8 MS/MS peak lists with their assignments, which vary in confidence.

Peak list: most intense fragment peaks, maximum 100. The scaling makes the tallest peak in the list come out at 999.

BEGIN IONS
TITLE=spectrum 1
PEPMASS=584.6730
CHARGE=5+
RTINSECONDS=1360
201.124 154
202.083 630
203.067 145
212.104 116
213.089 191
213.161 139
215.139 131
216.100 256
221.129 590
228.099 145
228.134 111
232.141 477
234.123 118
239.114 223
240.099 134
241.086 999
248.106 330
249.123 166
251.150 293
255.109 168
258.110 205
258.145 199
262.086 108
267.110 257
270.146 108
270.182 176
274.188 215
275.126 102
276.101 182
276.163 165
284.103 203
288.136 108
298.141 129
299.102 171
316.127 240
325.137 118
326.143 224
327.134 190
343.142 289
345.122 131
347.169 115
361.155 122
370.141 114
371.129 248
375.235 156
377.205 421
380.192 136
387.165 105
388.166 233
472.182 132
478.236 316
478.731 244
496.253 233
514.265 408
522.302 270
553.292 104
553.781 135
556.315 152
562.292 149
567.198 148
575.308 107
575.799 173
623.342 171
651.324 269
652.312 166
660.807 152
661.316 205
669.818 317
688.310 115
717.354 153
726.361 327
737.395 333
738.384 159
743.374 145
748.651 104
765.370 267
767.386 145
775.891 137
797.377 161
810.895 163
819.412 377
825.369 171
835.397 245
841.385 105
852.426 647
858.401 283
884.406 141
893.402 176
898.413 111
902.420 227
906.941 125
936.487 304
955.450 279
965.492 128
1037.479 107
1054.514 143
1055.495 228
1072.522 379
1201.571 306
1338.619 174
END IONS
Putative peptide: NWVERNSYSC(+57.02)SVVHEGLHNHHTT(+27.99)K
P(correct): 25%
Next best: NWVERNSYSC(+57.02)SVVHEGLHNHHT(+27.99)TK [15%]; anything else [60%]
Assigned peaks (best match): 377.205 (y3); 514.265 (y4); 1072.522 (y9); 669.818 (y11^2); 1201.571 (y10); 651.324 (y5); 765.370 (y6); 496.253 (y4-H2O); 1055.495 (y9-NH3); 902.420 (y7); 661.316 (y11-NH3^2); 284.103 (b2-NH3); 258.145 (y2-H2O); 1338.619 (y11); 249.123 (y4-NH3^2); 660.807 (y11-H2O^2); 1054.514 (y9-H2O); 884.406 (y7-H2O)

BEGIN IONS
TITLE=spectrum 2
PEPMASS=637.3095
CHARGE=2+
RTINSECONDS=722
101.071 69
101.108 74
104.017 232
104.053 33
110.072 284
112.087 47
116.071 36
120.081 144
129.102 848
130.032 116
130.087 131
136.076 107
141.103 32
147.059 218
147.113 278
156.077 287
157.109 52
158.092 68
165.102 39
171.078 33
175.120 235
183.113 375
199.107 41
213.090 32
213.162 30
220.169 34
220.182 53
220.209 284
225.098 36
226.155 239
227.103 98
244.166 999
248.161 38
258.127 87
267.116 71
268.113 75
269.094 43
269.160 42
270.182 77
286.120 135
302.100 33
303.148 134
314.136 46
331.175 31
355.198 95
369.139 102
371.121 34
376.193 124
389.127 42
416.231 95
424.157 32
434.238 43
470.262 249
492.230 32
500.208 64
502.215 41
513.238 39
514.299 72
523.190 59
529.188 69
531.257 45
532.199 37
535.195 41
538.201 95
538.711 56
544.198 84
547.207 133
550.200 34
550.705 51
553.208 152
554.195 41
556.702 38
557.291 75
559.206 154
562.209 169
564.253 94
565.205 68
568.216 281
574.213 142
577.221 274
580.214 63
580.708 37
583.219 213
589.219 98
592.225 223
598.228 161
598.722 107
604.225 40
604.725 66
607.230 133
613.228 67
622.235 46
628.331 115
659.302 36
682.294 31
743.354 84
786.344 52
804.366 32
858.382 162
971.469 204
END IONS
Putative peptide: C(+57.02)K(+14.02)LDDASPEPK
P(correct): 90%
Modifications: carbamidomethylation on C1 and methylation on K2 | Chemical formula: C53H88N14O20S | Calculated monoisotopic mass: 1272.6020 Da | Intensity explained: 37% | From protein: Methionine--tRNA ligase, cytoplasmic (MES1, P00958)
Assigned peaks: 244.166 (y2); 129.102 (y1-H2O); 147.113 (y1); 470.262 (y4); 226.155 (y2-H2O); 971.469 (y9); 858.382 (y8); 286.120 (b2-NH3); 303.148 (b2); 130.087 (y1-NH3); 628.331 (y6); 416.231 (b3); 355.198 (y3-H2O); 564.253 (b10^2); 743.354 (y7); 557.291 (y5); 101.108 (K immonium); 786.344 (b7-H2O); 314.136 (int. SPE); 531.257 (b4); 389.127 (int. DDAS); 302.100 (int. DDA); 804.366 (b7)

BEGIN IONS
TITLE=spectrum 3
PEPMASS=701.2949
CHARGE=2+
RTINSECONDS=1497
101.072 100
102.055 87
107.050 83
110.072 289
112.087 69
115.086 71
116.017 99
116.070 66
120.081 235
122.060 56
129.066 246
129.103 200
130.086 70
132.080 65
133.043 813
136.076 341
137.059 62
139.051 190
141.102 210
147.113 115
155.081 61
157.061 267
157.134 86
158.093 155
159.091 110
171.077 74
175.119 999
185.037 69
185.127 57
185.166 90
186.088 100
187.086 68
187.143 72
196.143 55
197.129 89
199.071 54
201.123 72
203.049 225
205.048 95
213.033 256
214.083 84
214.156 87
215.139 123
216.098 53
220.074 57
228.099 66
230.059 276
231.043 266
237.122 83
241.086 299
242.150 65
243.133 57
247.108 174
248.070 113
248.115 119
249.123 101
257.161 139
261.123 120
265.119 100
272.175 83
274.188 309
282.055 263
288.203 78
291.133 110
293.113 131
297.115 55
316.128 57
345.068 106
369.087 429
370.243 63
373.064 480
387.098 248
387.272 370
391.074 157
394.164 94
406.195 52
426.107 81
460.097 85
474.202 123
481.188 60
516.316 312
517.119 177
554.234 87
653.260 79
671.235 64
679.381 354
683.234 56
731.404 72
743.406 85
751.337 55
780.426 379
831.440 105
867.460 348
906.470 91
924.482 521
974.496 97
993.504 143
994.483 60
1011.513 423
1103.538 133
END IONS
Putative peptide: C(+39.99)SC(+57.02)SGSTYEIVR
P(correct): 75%
Next best: anything else [25%]
Assigned peaks: 175.119 (y1); 133.043 (C(cam) immonium); 924.482 (y8); 373.064 (b3-H2O); 1011.513 (y9); 780.426 (y6); 387.272 (y3); 679.381 (y5); 867.460 (y7); 136.076 (Y immonium); 516.316 (y4); 274.188 (y2); 230.059 (int. SC(+57.02)-H2O); 231.043 (b2); 213.033 (b2-H2O); 203.049 (a2); 517.119 (b5-H2O); 247.108 (int. TY-H2O); 391.074 (b3); 158.093 (y1-NH3); 993.504 (y9-H2O); 257.161 (y2-NH3); 293.113 (int. YE); 215.139 (int. EI-CO); 248.070 (int. SC(+57.02)); 265.119 (int. TY); 116.017 (a1); 394.164 (int. TYE); 906.470 (y8-H2O); 102.055 (E immonium); 460.097 (b4-H2O); 237.122 (int. TY-CO); 112.087 (R-NH3 immonium); 370.243 (y3-NH3); 994.483 (y9-NH3); 220.074 (int. SC(+57.02)-CO); 243.133 (int. EI)

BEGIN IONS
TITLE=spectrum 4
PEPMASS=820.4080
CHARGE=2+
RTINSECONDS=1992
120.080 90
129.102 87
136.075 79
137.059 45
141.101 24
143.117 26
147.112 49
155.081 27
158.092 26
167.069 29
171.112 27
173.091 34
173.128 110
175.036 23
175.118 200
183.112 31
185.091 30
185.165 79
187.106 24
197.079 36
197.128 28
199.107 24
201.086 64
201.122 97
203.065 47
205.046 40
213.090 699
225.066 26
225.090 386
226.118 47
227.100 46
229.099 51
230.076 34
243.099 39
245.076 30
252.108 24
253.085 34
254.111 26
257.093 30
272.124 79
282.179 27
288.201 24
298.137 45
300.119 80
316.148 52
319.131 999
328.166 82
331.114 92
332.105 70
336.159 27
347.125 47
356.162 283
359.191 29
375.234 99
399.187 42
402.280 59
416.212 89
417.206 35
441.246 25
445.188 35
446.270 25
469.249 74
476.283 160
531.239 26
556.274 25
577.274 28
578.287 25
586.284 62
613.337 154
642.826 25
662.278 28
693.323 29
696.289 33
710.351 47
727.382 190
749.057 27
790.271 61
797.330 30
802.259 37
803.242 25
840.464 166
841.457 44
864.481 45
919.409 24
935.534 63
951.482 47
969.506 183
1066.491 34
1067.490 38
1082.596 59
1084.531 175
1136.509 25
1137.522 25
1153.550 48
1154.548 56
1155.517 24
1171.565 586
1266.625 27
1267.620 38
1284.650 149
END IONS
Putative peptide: C(+39.99)LVISDELNHTSIR
P(correct): 75%
Next best: anything else [25%]
Assigned peaks: 1171.565 (y10); 356.162 (b3); 175.118 (y1); 727.382 (y6); 969.506 (y8); 1084.531 (y9); 840.464 (y7); 476.283 (y4); 613.337 (y5); 1284.650 (y11); 375.234 (y3); 328.166 (a3); 469.249 (b4); 332.105 (int. SDE); 586.284 (y10^2); 1154.548 (y10-NH3); 316.148 (int. ISD); 229.099 (a2); 1153.550 (y10-H2O); 710.351 (y6-NH3); 951.482 (y8-H2O); 298.137 (int. ISD-H2O); 1267.620 (y11-NH3); 445.188 (int. ISDE); 257.093 (b2); 577.274 (y10-H2O^2); 1266.625 (y11-H2O); 158.092 (y1-NH3); 642.826 (y11^2); 556.274 (b5); 288.201 (y2)

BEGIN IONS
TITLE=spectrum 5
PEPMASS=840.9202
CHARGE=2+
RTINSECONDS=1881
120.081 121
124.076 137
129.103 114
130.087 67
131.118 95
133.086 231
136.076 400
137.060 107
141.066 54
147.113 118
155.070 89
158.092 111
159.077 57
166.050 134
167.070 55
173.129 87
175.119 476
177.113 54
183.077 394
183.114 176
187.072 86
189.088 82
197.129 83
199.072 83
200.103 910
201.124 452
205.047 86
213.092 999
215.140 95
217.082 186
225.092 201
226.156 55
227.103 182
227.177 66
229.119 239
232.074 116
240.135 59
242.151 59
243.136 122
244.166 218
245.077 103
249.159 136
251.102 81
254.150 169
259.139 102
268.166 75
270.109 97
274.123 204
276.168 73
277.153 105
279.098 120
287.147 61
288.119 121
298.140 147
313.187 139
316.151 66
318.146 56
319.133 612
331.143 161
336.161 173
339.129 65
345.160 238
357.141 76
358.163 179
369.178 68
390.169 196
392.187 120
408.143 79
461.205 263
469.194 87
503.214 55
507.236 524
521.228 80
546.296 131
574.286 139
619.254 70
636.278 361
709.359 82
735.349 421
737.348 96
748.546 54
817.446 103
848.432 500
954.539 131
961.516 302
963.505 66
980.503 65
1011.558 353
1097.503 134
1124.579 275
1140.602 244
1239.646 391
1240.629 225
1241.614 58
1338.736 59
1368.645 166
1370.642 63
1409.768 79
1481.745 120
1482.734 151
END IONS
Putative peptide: AQLEDYLLVEGC(+71.04)TR
P(correct): 75%
Next best: anything else [25%]
Assigned peaks: 200.103 (b2); 507.236 (y4); 848.432 (y7); 175.119 (y1); 735.349 (y6); 136.076 (Y immonium); 183.077 (b2-NH3); 636.278 (y5); 961.516 (y8); 1124.579 (y9); 358.163 (int. LED); 1368.645 (y11); 313.187 (b3); 1481.745 (y12); 158.092 (y1-NH3); 259.139 (y2-NH3); 521.228 (int. LEDY); 408.143 (int. EDY); 276.168 (y2); 619.254 (y5-NH3)

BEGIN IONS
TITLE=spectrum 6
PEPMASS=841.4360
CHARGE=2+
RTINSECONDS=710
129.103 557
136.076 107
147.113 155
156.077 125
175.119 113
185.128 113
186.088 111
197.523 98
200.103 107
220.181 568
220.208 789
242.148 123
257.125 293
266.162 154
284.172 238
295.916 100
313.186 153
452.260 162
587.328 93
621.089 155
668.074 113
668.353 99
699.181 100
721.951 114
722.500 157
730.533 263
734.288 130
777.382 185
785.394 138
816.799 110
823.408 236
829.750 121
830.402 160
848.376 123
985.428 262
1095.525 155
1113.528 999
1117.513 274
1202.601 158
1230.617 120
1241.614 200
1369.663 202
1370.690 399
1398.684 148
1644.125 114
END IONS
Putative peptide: IAQGAKPGEGGELPAHK plus a sodium ion in place of a proton (+21.982 Da), site not determined
P(correct): 90%
From protein: Glutamate synthase [NADH] (GLT1, Q12680)
Assigned peaks: 1113.528 (y11); 129.103 (y1-H2O); 1370.690 (a15); 257.125 (int. AQG); 1117.513 (b12); 284.172 (y2); 1369.663 (y14); 1241.614 (y12); 452.260 (y4); 830.402 (y8); 1202.601 (a13); 147.113 (y1); 1095.525 (y11-H2O); 266.162 (y2-H2O); 313.186 (b3); 1398.684 (b15); 1230.617 (b13); 185.128 (b2)

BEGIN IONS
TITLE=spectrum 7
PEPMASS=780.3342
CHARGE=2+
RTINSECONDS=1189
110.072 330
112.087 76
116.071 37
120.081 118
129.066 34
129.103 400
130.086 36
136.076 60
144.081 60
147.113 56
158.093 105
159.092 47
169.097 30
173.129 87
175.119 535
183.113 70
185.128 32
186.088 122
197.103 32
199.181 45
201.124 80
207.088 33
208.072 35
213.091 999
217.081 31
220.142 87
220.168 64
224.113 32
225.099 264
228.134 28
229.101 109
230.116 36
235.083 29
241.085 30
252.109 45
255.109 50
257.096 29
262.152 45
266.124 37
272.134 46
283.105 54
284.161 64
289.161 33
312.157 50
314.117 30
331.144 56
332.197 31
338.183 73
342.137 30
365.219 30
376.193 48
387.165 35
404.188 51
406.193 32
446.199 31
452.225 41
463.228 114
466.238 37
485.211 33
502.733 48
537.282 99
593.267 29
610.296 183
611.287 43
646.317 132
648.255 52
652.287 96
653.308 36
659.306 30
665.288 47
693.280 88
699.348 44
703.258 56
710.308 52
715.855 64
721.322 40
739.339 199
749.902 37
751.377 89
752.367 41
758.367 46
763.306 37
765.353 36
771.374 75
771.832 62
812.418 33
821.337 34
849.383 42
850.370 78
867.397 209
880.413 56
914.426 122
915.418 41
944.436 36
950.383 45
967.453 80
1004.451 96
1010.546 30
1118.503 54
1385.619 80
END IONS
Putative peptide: C(+39.99)IGQNHQEFSSNR
P(correct): 75%
Next best: anything else [25%]
Assigned peaks: 175.119 (y1); 110.072 (H immonium); 867.397 (y7); 739.339 (y6); 610.296 (y5); 120.081 (F immonium); 463.228 (y4); 229.101 (a2); 158.093 (y1-NH3); 1004.451 (y8); 693.280 (b6); 850.370 (y7-NH3); 112.087 (R-NH3 immonium); 771.832 (prec-NH3^2); 1118.503 (y9); 502.733 (y8^2); 376.193 (y3); 665.288 (a6); 272.134 (y2-NH3); 950.383 (b8); 849.383 (y7-H2O); 721.322 (y6-H2O); 821.337 (b7); 289.161 (y2); 446.199 (y4-NH3); 314.117 (b3); 257.096 (b2); 593.267 (y5-NH3)

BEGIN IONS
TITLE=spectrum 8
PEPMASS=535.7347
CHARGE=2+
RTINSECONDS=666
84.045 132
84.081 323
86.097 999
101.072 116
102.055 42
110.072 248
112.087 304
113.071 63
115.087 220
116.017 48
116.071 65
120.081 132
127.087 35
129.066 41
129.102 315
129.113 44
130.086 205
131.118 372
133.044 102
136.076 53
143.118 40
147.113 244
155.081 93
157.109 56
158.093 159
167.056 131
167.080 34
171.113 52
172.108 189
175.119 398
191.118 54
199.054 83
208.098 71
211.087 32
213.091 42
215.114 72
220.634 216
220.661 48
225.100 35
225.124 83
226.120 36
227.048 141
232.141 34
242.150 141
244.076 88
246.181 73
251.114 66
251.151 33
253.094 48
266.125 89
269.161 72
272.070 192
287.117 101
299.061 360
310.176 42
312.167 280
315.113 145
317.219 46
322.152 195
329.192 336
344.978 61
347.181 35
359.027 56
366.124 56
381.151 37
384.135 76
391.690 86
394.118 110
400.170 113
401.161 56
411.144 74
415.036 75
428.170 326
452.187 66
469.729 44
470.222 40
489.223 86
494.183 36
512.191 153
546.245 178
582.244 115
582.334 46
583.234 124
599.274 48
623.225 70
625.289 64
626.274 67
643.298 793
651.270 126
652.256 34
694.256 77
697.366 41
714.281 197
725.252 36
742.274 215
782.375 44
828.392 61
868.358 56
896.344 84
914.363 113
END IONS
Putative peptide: C(+57.02)Q(-17.03)RPGC(+57.02)PGR
P(correct): 75%
Next best: anything else [25%]
Assigned peaks: 643.298 (y6); 175.119 (y1); 329.192 (y3); 428.170 (b3); 112.087 (R-NH3 immonium); 312.167 (y3-NH3); 742.274 (b6); 714.281 (a6); 322.152 (y6^2); 272.070 (b2); 546.245 (y5); 158.093 (y1-NH3); 315.113 (int. PGC(+57.02)); 582.244 (b5); 133.044 (a1); 244.076 (a2); 391.690 (y7-NH3^2); 489.223 (y4); 896.344 (b8); 411.144 (b3-NH3); 215.114 (y2-NH3); 626.274 (y6-NH3); 157.109 (y1-H2O); 868.358 (a8); 129.113 (R immonium); 782.375 (y7-NH3); 725.252 (b6-NH3); 232.141 (y2)

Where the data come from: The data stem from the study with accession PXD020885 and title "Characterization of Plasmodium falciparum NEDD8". Organism(s): Saccharomyces cerevisiae. Sample details: strain: BY4741; material: anti-HA immunoprecipitate of cell lysate; genotype: rub1 deletion expressing HA-tagged P. falciparum NEDD8; treatment: anti-HA immunoprecipitation; medium: YPD; extract: in-gel tryptic digest. Protease used: trypsin. The peptide ions were fragmented by HCD; the mass spectrometer was Q Exactive HF.